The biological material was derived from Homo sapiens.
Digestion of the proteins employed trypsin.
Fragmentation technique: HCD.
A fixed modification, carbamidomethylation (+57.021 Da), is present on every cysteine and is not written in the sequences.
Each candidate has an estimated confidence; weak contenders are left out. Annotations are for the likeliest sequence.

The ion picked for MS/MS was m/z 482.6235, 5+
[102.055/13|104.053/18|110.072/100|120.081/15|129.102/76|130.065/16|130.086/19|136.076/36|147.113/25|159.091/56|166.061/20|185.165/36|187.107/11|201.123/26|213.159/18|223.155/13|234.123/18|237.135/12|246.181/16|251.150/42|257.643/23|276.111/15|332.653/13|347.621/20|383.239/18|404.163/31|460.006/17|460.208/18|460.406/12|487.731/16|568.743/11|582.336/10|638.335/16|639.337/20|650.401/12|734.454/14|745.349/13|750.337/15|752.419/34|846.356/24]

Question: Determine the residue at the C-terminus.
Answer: Residue: lysine (K).

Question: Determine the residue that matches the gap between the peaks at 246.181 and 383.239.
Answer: Here the gap is 137.058, a match for histidine (H) with its residue mass of 137.059.

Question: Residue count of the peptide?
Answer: The peptide has 20 residues.

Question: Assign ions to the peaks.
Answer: 110.072 (imm. H), 129.102 (y1-H2O), 159.091 (imm. W), 251.150 (b2), 404.163 (b7++), 201.123 (internal LS), 147.113 (y1), 846.356 (y7), 257.643 (y4++), 130.086 (y1-NH3), 104.053 (imm. M), 460.208 (y19^5 isotope), 383.239 (y3), 460.006 (y19^5), 487.731 (y8++), 246.181 (y2), 223.155 (a2), 102.055 (imm. E), 745.349 (y12++), 237.135 (internal HV), 460.406 (y19^5 2nd isotope), 568.743 (b10++)

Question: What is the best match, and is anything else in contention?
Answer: LHCSGHDLSEWLKGCDMHVK
Certainty: 99%
Alternative assignments: nothing close